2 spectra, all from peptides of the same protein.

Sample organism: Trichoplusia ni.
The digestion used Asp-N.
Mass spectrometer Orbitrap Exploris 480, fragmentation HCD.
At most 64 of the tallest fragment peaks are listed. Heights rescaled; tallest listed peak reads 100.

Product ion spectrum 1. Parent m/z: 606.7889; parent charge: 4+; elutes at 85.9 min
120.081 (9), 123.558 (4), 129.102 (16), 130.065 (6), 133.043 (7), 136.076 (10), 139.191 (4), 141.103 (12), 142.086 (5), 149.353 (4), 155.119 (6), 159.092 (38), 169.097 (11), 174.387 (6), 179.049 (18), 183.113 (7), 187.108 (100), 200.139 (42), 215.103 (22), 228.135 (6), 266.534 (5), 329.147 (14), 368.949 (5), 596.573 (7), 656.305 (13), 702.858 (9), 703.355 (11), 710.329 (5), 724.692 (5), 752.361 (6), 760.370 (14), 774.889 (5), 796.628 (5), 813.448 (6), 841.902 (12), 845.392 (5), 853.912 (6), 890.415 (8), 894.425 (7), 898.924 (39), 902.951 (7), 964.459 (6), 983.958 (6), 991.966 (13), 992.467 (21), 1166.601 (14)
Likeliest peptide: DVNIWNYDTHSQIKRFEVC[Carbamidomethyl], 99%
Identified fragments: 120.08 = imm F, 133.04 = imm C(cam), 136.08 = imm Y, 159.09 = imm W, 179.05 = y1, 187.11 = a2, 200.14 = internal-NI-CO, 215.10 = b2, 228.14 = internal-NI, 329.15 = b3, 702.86 = y11++, 703.36 = y11++ 13C, 710.33 = y5, 760.37 = y12++, 841.90 = y13++, 890.42 = y14-NH3++, 898.92 = y14++, 991.97 = y15++, 992.47 = y15++ 13C, 1166.60 = y9

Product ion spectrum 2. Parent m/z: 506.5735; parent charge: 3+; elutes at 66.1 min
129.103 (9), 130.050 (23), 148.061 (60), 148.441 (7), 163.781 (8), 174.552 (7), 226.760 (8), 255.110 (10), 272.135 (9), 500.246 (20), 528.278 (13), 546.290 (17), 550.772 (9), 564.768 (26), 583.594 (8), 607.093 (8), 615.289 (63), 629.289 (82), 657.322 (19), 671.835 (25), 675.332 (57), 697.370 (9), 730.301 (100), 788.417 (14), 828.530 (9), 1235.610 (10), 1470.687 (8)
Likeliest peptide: DRIDDDLEREIE, 99%
Identified fragments: 130.05 = y1-H2O, 148.06 = y1, 255.11 = b2-NH3, 272.14 = b2, 500.25 = b4, 528.28 = y4-H2O, 546.29 = y4, 564.77 = b9++, 629.29 = b10++, 657.32 = y5-H2O, 675.33 = y5, 730.30 = b6, 788.42 = y6

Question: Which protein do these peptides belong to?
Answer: Coatomer subunit beta' (LOC113504086, A0A7E5WNS7).

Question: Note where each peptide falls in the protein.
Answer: DVNIWNYDTHSQIKRFEVC (38-56), DRIDDDLEREIE (908-919).

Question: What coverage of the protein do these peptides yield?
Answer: Coverage = 31/940 residues = 3%.